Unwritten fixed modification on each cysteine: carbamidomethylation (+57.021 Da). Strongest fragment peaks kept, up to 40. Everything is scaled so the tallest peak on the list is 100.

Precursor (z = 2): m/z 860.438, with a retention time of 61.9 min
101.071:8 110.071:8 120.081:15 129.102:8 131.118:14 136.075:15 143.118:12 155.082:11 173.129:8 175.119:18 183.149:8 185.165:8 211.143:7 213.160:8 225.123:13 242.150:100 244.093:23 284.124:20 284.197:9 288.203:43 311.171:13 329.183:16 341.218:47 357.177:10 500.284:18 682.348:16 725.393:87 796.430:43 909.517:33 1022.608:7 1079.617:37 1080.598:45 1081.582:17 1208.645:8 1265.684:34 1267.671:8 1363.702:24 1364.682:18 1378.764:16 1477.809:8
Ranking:
1. ADGIPGEPLFNYASIR	0.90
Mods: none | Chemical formula: C78H118N20O24 | Intensity explained: 23% | Bonds covered: 4 of 15 | Protein: EGF domain-specific O-linked N-acetylglucosamine transferase (EOGT, A0ABI7W5S2) | Position in protein: 34-49 | Species: Felis catus | Observed mass: 1718.861 Da | Residues whose order the peaks leave open: A1-G3, P5-S14
Peak assignments:
ion	m/z
y1	175.119
y2	288.203
y12	1363.702
y12(2+)	682.348
b3	244.093
b4	357.177
a4	329.183
int PGE	284.124
imm. F	120.081
imm. Y	136.075
Further peaks fit a co-eluting peptide: LQVLGEGLLAPQPDLR [z=2] - b2 242.150, b3 341.218, y4 500.284, y6 725.393, y7 796.430, y8 909.517, y10 1079.617, y12 1265.684, y13 1378.764

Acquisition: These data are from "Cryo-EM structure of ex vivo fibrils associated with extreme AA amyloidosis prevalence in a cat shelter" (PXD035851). The sample was sourced from Felis catus. Experimental condition: strain: domestic short hair; material: kidney; health: AA amyloidosis with renal failure; setting: animal shelter. Digestion enzyme: trypsin. Recorded with HCD fragmentation (instrument: Q Exactive).